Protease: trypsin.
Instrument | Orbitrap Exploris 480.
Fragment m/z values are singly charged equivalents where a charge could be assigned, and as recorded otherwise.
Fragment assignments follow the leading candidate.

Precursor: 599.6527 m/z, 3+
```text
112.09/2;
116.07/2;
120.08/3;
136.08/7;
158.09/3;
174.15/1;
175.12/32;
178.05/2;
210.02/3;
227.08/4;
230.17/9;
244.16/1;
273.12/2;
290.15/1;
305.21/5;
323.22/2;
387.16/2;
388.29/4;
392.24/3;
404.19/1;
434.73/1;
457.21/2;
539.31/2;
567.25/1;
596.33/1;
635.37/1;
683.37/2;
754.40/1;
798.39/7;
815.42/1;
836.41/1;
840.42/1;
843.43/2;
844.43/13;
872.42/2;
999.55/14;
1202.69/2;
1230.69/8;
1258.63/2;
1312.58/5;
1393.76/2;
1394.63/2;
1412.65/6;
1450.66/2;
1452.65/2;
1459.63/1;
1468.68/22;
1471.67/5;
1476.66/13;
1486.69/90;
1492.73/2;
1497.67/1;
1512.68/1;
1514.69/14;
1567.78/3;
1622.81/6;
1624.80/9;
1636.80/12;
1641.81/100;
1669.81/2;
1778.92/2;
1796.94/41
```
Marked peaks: 112.09 is immonium R-NH3, 120.08 is immonium F, 136.08 is immonium Y, 158.09 is y1-NH3, 175.12 is y1, 273.12 is y2-NH3, 290.15 is y2, 305.21 is tag ion, 387.16 is y3-NH3, 392.24 is b1, 404.19 is y3, 539.31 is b2, 567.25 is y4, 596.33 is b3, 635.37 is int(SDK[+304.2071]), 683.37 is b4, 754.40 is b8 2+, 798.39 is b5, 999.55 is y5, 1202.69 is a6, 1230.69 is b6, 1258.63 is y8, 1393.76 is b7, 1796.94 is precursor
Suggested sequence: [+304.2071]-SFGSDK[+304.2071]YNDR
Posterior probability: 0.99
Precursor mass error: +0.7 ppm | Backbone bonds with an ion: 9 of 9 | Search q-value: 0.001 | Termini: one end was not made by the enzyme